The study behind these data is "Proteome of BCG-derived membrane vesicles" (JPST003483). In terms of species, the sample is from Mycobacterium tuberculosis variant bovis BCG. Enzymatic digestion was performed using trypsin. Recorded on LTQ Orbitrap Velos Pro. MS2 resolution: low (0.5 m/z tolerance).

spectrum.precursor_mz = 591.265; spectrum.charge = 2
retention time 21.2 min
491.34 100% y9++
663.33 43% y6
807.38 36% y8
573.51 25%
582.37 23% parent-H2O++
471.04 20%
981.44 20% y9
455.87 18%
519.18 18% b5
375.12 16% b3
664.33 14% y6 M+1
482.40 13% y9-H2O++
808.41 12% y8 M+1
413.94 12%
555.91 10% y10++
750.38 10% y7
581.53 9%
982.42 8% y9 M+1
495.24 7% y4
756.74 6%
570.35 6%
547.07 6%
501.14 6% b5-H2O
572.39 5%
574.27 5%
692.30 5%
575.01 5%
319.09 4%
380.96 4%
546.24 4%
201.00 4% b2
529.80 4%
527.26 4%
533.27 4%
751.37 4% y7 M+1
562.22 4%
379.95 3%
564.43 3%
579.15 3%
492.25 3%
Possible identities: {"AEC(pam)GSPASNFK": "90%"}
Molecular formula: C49H76N14O18S | Calculated mass: 1180.5183 Da | Explained intensity: 68% | Cleavages seen: 6 of 10 | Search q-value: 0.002 | Measured neutral mass: 1180.515 Da